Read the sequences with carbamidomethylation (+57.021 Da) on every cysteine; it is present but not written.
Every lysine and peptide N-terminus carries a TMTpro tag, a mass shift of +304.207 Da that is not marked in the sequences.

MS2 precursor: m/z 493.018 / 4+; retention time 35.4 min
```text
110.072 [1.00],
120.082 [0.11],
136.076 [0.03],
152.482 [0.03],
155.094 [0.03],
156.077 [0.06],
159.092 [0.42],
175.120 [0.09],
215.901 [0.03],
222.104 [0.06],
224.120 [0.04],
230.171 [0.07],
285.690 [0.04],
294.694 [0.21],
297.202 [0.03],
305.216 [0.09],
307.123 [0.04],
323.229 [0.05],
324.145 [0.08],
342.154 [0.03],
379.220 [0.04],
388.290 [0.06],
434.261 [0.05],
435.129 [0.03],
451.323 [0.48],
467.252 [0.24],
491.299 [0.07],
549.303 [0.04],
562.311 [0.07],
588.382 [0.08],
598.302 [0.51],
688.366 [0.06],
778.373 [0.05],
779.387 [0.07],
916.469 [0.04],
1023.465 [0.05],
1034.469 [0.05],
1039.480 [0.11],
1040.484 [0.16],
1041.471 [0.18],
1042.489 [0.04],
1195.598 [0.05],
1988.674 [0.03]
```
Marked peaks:
y1: 451.323
y2: 588.382
y2 2+: 294.694
b1: 434.261
b5 2+: 467.252
b7: 1195.598
b7 2+: 598.302
y3-NH3 2+: 379.220
b3-NH3: 688.366
b5-NH3: 916.469
internal WH: 324.145
immonium H: 110.072
immonium F: 120.082
immonium W: 159.092
tag ion: 305.216
Peptide: ERDLDFDWHK (0.99)
Modifications: only the fixed ones | Molecular formula: C77[13C]14H135N19[15N]4O25 | Calculated monoisotopic mass: 1968.0351 Da | Share of listed intensity explained: 68% | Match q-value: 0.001 | Order not fixed by the main ion series: R2-D5, F6-D7

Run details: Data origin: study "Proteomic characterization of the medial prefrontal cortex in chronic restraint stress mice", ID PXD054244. Organism of origin: Mus musculus. Conditions of this sample: material: medial prefrontal cortex. The enzyme used for digestion was trypsin. Instrument of acquisition: Orbitrap Fusion Lumos.